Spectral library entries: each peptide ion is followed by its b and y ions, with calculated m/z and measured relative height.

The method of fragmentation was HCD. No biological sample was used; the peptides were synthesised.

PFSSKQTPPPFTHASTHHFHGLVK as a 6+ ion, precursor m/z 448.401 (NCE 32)
147.113 100 y1
245.128 79 b2
246.181 42 y2
279.829 23 y7(3+)
332.160 27 b3
338.177 10 b6(2+)
388.701 96 b7(2+)
416.287 43 y4
419.240 71 y7(2+)
437.227 47 b8(2+)
457.574 40 y12(3+)
485.753 30 b9(2+)
487.770 20 y8(2+)
491.257 30 y13(3+)
540.279 24 y14(3+)
547.287 29 b5
553.346 33 y5
572.630 63 y15(3+)
581.809 22 y10(2+)
604.981 83 y16(3+)
617.328 50 y11(2+)
637.332 18 y17(3+)
685.857 27 y12(2+)
700.414 44 y6
736.381 44 y13(2+)
776.375 20 b21(3+)
776.394 20 b7
809.916 20 y14(2+)
837.473 19 y7
858.442 27 y15(2+)

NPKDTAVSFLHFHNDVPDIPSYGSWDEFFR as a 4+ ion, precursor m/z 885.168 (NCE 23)
175.119 4 y1
322.187 2 y2
469.256 2 y3
575.278 7 b15(3+)
598.298 3 y4
603.764 5 y9(2+)
608.301 12 b16(3+)
678.994 41 b18(3+)
695.807 100 y11(2+)
713.325 7 y5
716.688 24 b19(3+)
726.378 2 b7
749.039 7 b20(3+)
752.349 5 y12(2+)
778.050 6 b21(3+)
832.405 2 b22(3+)
851.412 6 b23(3+)
858.389 13 y14(2+)
862.413 6 b15(2+)
899.405 8 y6
911.947 38 b16(2+)
986.437 8 y7
1017.987 21 b18(2+)
1043.458 20 y8
1074.529 63 b19(2+)
1206.521 7 y9
1293.553 7 y10
1390.606 22 y11

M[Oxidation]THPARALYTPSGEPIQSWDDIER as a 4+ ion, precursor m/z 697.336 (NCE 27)
175.119 12 y1
304.162 4 y2
386.149 5 b3
417.246 8 y3
447.734 3 b8(2+)
510.245 3 b14(3+)
529.266 5 b9(2+)
532.273 7 y4
542.596 5 b15(3+)
579.790 12 b10(2+)
580.291 11 b16(3+)
629.807 9 y10(2+)
647.299 24 y5
671.832 9 b12(2+)
694.328 4 y11(2+)
700.343 12 b13(2+)
710.340 4 b6
764.864 100 b14(2+)
766.355 28 y13(2+)
813.391 9 b15(2+)
814.881 3 y14(2+)
833.379 26 y6
869.933 8 b16(2+)
894.461 4 b8
920.411 44 y7
933.962 7 b17(2+)
1048.469 22 y8
1158.572 5 b10
1161.553 4 y9

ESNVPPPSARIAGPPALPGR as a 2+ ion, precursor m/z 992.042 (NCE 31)
175.119 24 y1
329.193 35 y3
331.125 40 b3
430.193 12 b4
707.420 12 y7
777.449 100 y16(2+)
826.983 20 y17(2+)
835.478 13 y9
884.005 9 y18(2+)
927.521 80 y19(2+)
948.562 9 y10
1276.664 8 b13
1553.891 10 y16
1808.965 9 b19

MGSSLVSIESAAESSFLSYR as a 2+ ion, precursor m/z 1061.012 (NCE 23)
175.119 20 y1
276.101 2 b3
338.182 24 y2
363.133 5 b4
425.214 75 y3
476.217 36 b5
538.298 31 y4
575.286 81 b6
662.318 23 b7
685.367 20 y5
772.399 35 y6
775.402 29 b8
859.431 67 y7
879.949 2 y16(2+)
904.444 37 b9
923.465 4 y17(2+)
966.981 3 y18(2+)
988.473 62 y8
991.477 18 b10
995.492 2 y19(2+)
1059.510 100 y9
1130.548 45 y10
1133.551 21 b12
1217.580 81 y11
1262.593 22 b13
1346.622 98 y12
1349.625 9 b14
1436.657 2 b15
1459.706 26 y13
1546.738 74 y14
1645.807 16 y15
1696.810 5 b17

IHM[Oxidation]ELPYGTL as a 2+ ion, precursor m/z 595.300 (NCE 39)
132.102 66 y1
233.150 21 y2
251.150 68 b2
369.186 14 b6(2+)
398.186 25 b3
527.228 100 b4
550.287 9 y5
640.312 81 b5

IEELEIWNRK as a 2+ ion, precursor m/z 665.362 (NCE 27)
147.113 8 y1
243.134 100 b2
303.214 8 y2
358.714 2 y5(2+)
372.177 93 b3
417.257 24 y3
423.235 3 y6(2+)
479.777 25 y7(2+)
485.261 23 b4
544.298 85 y8(2+)
592.309 4 b9(2+)
603.336 94 y4
608.820 78 y9(2+)
614.303 37 b5
716.420 76 y5
727.387 13 b6
845.463 91 y6
913.467 4 b7
958.547 54 y7
1087.589 89 y8
1183.611 6 b9
1216.632 20 y9

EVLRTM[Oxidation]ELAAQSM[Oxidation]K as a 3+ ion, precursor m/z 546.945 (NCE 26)
147.113 4 y1
229.118 10 b2
255.123 2 y4(2+)
290.642 9 y5(2+)
294.148 3 y2
326.160 10 y6(2+)
342.202 1 b3
373.697 1 b6(2+)
381.180 17 y3
382.702 5 y7(2+)
438.218 8 b7(2+)
447.223 1 y8(2+)
494.760 7 b8(2+)
509.239 22 y4
520.741 1 y9(2+)
530.279 5 b9(2+)
565.797 1 b10(2+)
571.265 4 y10(2+)
580.276 61 y5
649.316 16 y11(2+)
651.313 100 y6
705.858 50 y12(2+)
746.387 2 b6
755.392 3 y13(2+)
764.397 11 y7
875.429 14 b7
893.440 6 y8
988.513 2 b8
1059.550 1 b9
1130.587 1 b10